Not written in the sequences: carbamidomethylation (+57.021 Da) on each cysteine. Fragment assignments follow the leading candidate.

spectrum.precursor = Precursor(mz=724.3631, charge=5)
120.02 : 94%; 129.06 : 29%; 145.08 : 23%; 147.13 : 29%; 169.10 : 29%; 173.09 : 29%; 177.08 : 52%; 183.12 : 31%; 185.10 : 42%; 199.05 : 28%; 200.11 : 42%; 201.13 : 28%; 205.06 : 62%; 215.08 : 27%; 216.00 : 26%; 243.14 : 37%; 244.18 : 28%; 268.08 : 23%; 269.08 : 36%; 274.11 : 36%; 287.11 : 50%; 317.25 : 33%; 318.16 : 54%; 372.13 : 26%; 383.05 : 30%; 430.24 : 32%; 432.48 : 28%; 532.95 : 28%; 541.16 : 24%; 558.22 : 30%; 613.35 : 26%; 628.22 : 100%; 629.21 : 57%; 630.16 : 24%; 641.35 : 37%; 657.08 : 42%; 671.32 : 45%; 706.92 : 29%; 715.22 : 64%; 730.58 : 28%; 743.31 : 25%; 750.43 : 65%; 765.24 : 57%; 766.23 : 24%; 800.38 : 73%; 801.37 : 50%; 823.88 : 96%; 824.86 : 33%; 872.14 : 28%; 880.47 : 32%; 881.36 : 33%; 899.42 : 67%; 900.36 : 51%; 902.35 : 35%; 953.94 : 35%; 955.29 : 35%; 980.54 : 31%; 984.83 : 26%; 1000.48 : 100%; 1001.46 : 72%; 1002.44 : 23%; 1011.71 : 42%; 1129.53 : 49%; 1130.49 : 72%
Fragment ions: 628.22 is y5, 120.02 is imm. F, 750.43 is y12^2 or y18^3, 765.24 is y6, 287.11 is b3, 1011.71 is y16^2, 953.94 is y15^2, 902.35 is y7, 980.54 is b10, 173.09 is b2, 984.83 is y24^3, 372.13 is a4, 766.23 is y6 iso1, 145.08 is a2
Call: ATNIPAVQANKFDIIDFLFSMSEYHHPENIR
Estimated probability: 99%
Mods: none
Formula: C164H245N43O48S
Calculated mass: 3616.7773 Da
Mass error: +0.5 ppm
Intensity explained: 24%
Source protein: Integrator complex subunit 1 (IntS1, Q9W1C5)
Protein positions: 668-698
Taxon: Drosophila melanogaster
Neutral mass: 3616.779 Da
Order not fixed by the main ion series: A1-T2, I4-V7, Q8-N10, K11-I15, F17-Y24, P27-R31

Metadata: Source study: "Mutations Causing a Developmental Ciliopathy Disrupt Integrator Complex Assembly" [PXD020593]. The study covers Drosophila melanogaster and Homo sapiens. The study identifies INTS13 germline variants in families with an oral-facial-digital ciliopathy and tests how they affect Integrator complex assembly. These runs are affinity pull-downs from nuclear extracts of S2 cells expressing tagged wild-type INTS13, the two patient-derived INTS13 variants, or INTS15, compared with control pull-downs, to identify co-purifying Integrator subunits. Conditions of this sample: strain: S2. The peptides come from proteins digested with trypsin. Spectrometer: Orbitrap Fusion. Fragment masses are of low resolution, good to about 0.5 m/z.